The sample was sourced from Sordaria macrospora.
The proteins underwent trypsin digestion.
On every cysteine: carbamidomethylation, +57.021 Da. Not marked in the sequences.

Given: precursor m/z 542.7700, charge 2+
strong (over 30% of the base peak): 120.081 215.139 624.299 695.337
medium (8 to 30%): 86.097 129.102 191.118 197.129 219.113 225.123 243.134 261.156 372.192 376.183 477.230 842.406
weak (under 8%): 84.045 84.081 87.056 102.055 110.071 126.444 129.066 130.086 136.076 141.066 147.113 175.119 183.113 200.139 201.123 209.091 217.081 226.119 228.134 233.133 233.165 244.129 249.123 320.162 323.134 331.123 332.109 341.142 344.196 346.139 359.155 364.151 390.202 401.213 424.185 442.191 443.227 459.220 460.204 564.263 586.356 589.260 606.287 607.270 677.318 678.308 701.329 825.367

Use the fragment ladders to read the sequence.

Precursor at m/z 542.7700 and 2+, hence neutral mass 1083.525 Da.

Take water plus a proton (19.018) as the start and read the y series from the C-terminus:
y1 147.113: +128.095 = K
y2 261.156: +114.043 = N
y3 376.183: +115.027 = D
y4 477.230: +101.047 = T
y5 624.299: +147.069 = F
y6 695.337: +71.038 = A
y7 842.406: +147.069 = F
Remaining mass between the last y ion and MH+: 242.13 = tentatively E + L/I, or K + N, order unknown

b series from the N-terminal end, starting value H+ (1.007):
b2 243.134: +242.127 = tentatively E + L/I, or K + N, order unknown
b3 390.202: +147.068 = F

The steps fix [gap 242.127]FAFTDNK, where a mass stands for residues that they leave open.

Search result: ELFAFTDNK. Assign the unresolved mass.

242.127: EL, 242.127 by calculation
The peptide's calculated mass is 1083.524 Da.

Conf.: confident
Assignments:
- 120.081: immonium F
- 215.139: a2
- 624.299: y5
- 695.337: y6
- 261.156: y2
- 842.406: y7
- 477.230: y4
- 86.097: immonium L/I
- 243.134: b2
- 372.192: b3-H2O
- 191.118: int. FA-CO
- 219.113: int. FA
- 129.102: y1-H2O
- 376.183: y3
- 225.123: b2-H2O
- 443.227: b4-H2O
- 606.287: y5-H2O
- 102.055: a1
- 147.113: y1
- 84.045: immonium E-H2O
- 460.204: y4-NH3
- 359.155: y3-NH3
- 84.081: immonium K-NH3
- 244.129: y2-NH3
- 249.123: int. FT
- 390.202: b3
- 364.151: int. FTD
- 459.220: y4-H2O
- 607.270: y5-NH3
- 346.139: int. FTD-H2O
- 331.123: int. TDN
- 678.308: y6-NH3
- 217.081: int. TD
- 130.086: y1-NH3
- 320.162: int. AFT
- 87.056: immonium N